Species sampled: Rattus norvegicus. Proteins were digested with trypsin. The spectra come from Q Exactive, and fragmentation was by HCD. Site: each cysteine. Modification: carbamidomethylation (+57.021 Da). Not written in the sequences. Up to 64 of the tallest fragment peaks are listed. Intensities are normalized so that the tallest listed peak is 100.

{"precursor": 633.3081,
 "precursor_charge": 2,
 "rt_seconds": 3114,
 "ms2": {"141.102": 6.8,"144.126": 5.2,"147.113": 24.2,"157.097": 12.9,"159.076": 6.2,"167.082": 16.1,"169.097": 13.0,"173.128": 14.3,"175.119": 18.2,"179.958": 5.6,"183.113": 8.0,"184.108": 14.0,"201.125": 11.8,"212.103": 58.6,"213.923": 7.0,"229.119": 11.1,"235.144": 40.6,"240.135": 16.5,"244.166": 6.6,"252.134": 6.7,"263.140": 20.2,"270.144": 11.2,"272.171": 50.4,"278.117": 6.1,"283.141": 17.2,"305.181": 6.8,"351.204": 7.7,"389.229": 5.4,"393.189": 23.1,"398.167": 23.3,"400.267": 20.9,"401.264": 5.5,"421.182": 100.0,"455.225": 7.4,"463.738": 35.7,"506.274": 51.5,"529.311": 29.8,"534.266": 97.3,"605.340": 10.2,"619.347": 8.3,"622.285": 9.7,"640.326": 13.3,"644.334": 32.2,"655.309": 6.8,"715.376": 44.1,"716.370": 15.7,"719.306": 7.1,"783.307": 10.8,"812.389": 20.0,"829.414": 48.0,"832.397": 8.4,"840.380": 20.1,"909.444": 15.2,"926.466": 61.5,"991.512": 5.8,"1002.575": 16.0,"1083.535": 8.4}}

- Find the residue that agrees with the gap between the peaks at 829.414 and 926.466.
  That is a gap of 97.052, so it matches proline (P) (residue mass 97.053).

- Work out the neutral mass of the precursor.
  M = (m/z − 1.00728) × 2 = 1264.602 Da.

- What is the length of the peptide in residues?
  The peptide is 11 residues long.

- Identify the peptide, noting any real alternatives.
  [-17.0265]-QDLPNADEKPR [very high, 99%]

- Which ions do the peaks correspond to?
  y1 175.119, y2 272.171, int. PNA 283.141, int. PNAD 398.167, y3 400.267, y8-NH3++ 455.225, y8++ 463.738, y4 529.311, b6 622.285, y5 644.334, int. PNADEK 655.309, y6 715.376, b7-H2O 719.306, y7-NH3 812.389, y7 829.414, y8-NH3 909.444, y8 926.466

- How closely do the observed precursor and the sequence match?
  The computed m/z is 633.3097; the error is therefore -2.5 ppm.

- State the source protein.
  Heat shock protein 105 kDa (Hsph1, Q66HA8), residues 186 to 196.

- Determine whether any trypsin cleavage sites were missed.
  No missed sites.

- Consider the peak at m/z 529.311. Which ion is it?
  The m/z 529.311 peak is y4, meaning the last 4 residues (EKPR), charge 1+.